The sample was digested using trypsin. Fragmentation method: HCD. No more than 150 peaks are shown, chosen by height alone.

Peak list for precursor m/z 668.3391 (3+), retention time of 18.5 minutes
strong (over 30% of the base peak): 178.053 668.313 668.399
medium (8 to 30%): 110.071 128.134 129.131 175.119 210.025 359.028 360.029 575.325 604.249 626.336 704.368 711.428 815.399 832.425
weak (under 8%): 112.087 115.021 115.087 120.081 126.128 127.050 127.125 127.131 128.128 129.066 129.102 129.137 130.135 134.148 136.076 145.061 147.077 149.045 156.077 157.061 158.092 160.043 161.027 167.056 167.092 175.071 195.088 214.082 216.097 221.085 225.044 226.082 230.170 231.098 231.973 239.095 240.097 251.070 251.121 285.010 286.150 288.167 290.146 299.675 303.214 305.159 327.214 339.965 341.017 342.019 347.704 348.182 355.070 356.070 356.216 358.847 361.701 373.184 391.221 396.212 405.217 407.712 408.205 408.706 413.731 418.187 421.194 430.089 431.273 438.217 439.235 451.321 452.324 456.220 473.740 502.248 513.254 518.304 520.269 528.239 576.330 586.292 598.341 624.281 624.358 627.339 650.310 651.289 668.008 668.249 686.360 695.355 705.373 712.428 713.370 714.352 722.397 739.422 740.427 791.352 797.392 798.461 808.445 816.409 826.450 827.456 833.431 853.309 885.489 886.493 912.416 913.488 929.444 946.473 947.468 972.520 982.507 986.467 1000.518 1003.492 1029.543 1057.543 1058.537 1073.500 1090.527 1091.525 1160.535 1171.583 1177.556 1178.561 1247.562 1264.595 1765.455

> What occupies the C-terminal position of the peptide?
Arginine, i.e. R.

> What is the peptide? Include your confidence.
LGRQGNLSSSGNQEGSQKR - secure, 99%

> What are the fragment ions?
y5	575.33
y1	175.12
y6	704.37
b6	626.34
y7	832.43
a7	711.43
y7-NH3	815.40
y9	1003.49
b7	739.42
b8	826.45
y11	1177.56
a10	972.52
y9-NH3	986.47
b9	913.49
y10	1090.53
y8	946.47
y6 M+1	705.37
b11	1057.54
y11-NH3	1160.54
y5 M+1	576.33
b12	1171.58
y7-NH3²⁺	408.21
y6-H2O	686.36
y10-NH3	1073.50
a9	885.49
b8-H2O	808.45
y1-NH3	158.09
b8-NH3²⁺	405.22
a8	798.46
y12-NH3²⁺	624.28
y7-H2O²⁺	407.71
a11	1029.54
y8-NH3	929.44
b10	1000.52
b10-H2O	982.51
y12	1264.60
a6	598.34
y2	303.21
b7 M+1	740.43
y7-NH3²⁺ M+1	408.71
y5²⁺	288.17
y8²⁺	473.74
a9 M+1	886.49
y12-NH3	1247.56
y4	518.30
b8²⁺	413.73
immonium R-NH3	112.09
y9²⁺	502.25
b11-H2O²⁺	520.27
b6 M+1	627.34
y10 M+1	1091.53
b8 M+1	827.46
y3	431.27
y11 M+1	1178.56
y8 M+1	947.47
b7-NH3²⁺	361.70
a7 M+1	712.43
b6-NH3²⁺	305.16
y7-NH3 M+1	816.41
b12²⁺	586.29
y7 M+1	833.43
b11 M+1	1058.54
b7-NH3	722.40
b3	327.21

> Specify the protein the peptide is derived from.
Filaggrin-2 (FLG2, Q5D862, Homo sapiens), residues 162 to 180.

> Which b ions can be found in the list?
b3, b6, b7, b8, b9, b10, b11 and b12.